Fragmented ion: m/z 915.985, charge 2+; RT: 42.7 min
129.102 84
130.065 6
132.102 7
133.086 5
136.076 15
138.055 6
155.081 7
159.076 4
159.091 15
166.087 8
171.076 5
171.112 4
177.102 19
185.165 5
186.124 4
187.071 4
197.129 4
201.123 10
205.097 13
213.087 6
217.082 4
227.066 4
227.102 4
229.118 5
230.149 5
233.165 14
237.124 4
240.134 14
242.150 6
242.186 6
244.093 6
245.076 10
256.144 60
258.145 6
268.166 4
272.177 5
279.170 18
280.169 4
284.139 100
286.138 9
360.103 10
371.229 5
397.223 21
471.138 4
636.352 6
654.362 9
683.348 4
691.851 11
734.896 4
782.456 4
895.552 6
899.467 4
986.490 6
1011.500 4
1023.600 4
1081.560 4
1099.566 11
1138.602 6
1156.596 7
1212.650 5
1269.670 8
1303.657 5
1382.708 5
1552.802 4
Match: PWLKEKLQDEDLGFL
Match confidence: secure
Modifications: none; Formula: C86H131N19O25; Calculated mass: 1829.9564 Da; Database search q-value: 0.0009; From protein: Complement factor B (CFB, P00751); Taxon: Homo sapiens; Order not shown by the fragments: P1-W2, K4-E5, L7-Q8, D9-D11, L12-G13
Peak assignments: 284.139 b2; 256.144 a2; 397.223 b3; 177.102 internal-GF-CO; 279.170 y2; 159.091 W immonium; 240.134 internal-KE-H2O; 205.097 internal-GF; 691.851 b11 2+; 245.076 internal-DE; 201.123 internal-DL-CO; 360.103 internal-DED; 286.138 internal-DLG; 654.362 b5; 132.102 y1; 258.145 internal-KE; 242.186 internal-LK; 636.352 b5-H2O; 244.093 internal-QD; 242.150 internal-LQ; 229.118 internal-DL; 230.149 internal-KE-CO; 371.229 internal-LKE; 1552.802 b13; 217.082 internal-DE-CO; 171.112 internal-LG; 1023.600 b8; 782.456 b6; 227.066 internal-DE-H2O

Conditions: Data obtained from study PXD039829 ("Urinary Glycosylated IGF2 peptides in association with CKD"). Sample source (organism): Homo sapiens. Conditions of this sample: material: urine; method: CE-MS/MS, Orbitrap Velos, positive mode, HCD. No protease digestion was performed before the peptides were measured.